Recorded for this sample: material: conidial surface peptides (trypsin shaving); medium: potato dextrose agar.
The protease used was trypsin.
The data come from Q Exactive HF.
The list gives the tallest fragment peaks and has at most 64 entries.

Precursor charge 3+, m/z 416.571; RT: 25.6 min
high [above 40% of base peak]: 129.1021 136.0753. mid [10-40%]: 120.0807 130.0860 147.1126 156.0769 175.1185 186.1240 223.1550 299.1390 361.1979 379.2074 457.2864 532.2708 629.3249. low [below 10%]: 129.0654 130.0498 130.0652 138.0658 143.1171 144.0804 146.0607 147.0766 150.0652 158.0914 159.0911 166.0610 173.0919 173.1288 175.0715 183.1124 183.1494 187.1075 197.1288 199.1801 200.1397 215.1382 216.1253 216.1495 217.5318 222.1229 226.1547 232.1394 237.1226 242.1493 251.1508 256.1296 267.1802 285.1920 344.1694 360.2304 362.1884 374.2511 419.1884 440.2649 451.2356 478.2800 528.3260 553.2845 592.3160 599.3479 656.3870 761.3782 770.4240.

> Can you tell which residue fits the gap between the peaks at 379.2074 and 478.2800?
Between the peaks lies a gap of 99.0726, matching valine (V), for which the residue mass is 99.0684.

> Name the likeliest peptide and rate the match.
HIQVNQAPKGR
Est. probability: 0.99

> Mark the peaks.
y1-NH3 (158.0914); y1 (175.1185); a2 (223.1550); y2 (232.1394); b2 (251.1508); y3 (360.2304); b3-H2O (361.1979); b3-NH3 (362.1884); b3 (379.2074); y4-NH3 (440.2649); y4 (457.2864); b4 (478.2800); y5 (528.3260); b5 (592.3160); y6 (656.3870); y7 (770.4240)